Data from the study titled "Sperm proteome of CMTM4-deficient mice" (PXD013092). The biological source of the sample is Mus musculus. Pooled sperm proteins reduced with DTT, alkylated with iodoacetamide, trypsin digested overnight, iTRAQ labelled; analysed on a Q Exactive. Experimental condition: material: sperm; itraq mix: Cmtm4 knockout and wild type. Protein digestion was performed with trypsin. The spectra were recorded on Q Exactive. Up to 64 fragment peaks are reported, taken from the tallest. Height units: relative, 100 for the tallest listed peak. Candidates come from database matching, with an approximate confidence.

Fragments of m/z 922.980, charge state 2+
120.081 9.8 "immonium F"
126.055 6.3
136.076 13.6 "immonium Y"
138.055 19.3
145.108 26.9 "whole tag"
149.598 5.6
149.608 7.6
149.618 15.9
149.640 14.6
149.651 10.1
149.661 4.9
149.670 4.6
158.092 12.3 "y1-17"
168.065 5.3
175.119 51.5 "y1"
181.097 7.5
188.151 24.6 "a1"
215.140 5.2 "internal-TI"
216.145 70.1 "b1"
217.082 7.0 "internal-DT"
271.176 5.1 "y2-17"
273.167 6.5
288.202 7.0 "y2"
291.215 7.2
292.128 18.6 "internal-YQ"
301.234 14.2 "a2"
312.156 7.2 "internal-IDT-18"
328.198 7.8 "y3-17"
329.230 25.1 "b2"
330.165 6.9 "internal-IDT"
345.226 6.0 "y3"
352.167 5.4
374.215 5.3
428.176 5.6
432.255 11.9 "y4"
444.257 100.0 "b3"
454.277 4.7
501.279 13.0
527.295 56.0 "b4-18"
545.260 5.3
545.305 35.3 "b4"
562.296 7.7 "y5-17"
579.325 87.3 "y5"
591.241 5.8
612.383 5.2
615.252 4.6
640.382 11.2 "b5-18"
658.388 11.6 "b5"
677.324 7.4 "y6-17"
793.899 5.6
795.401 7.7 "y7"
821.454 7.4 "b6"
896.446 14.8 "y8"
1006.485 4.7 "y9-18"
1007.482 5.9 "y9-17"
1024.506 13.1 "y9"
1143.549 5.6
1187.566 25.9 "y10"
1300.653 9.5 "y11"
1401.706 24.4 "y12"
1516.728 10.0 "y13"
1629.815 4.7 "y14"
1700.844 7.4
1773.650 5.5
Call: [+144.1021]-AIDTIYQTTDFSGIR
Assignment confidence: secure, 99%
Mods: an iTRAQ 4-plex tag on the N-terminus; Chemical formula: C79[13C]3H129N20[15N]O27; Monoisotopic mass: 1843.9438 Da; Intensity explained: 80%; Bonds covered: 13 of 14; Protein match: Disintegrin and metalloproteinase domain-containing protein 10 (Adam10, O35598); Position in protein: 253-267; Organism: Mus musculus; Observed mass: 1843.945 Da